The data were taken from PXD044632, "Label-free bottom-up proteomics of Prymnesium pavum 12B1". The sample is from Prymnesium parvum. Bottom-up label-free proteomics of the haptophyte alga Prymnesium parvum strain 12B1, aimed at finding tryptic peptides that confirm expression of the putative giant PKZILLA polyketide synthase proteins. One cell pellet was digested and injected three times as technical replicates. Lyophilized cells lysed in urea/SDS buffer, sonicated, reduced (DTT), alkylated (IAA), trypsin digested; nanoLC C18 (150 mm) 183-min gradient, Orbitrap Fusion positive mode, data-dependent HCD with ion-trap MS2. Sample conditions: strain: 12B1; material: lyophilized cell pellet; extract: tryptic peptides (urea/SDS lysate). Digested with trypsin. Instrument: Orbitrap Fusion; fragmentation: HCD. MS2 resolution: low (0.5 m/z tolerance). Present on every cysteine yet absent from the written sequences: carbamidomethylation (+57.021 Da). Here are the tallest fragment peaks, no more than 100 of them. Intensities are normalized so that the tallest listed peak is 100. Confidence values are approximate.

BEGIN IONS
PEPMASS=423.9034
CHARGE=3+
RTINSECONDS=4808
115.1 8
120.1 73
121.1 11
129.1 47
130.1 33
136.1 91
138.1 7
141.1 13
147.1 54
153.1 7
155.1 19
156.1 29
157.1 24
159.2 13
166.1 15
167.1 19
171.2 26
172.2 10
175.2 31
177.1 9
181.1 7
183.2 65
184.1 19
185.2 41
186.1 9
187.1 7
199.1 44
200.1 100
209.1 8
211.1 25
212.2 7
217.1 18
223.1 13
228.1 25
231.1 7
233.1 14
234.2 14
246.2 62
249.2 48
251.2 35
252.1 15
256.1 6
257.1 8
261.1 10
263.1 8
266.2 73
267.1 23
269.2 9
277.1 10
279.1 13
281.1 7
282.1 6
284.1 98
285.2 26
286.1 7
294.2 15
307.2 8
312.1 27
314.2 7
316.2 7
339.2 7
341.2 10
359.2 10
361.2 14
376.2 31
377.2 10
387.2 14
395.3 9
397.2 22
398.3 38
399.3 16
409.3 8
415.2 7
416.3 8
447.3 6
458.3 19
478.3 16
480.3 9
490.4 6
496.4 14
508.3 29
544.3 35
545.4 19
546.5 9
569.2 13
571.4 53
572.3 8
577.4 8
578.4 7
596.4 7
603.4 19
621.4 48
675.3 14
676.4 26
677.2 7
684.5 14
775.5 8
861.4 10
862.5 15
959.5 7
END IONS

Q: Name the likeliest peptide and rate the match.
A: TPLPSVMFIHK
Reliability: 99%

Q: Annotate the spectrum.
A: 120.1 [immonium F]; 129.1 [y1-18]; 147.1 [y1]; 171.2 [a2]; 181.1 [b2-18]; 199.1 [b2]; 266.2 [y2-18]; 284.1 [y2]; 312.1 [b3]; 397.2 [y3]; 409.3 [b4]; 478.3 [b5-18]; 544.3 [y4]; 675.3 [y5]; 861.4 [y7]

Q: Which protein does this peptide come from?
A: isoleucine--tRNA ligase (AB1Y20_019694, A0AB34JWM9), residues 855 to 865.

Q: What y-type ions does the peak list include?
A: y1, y2, y3, y4, y5 and y7.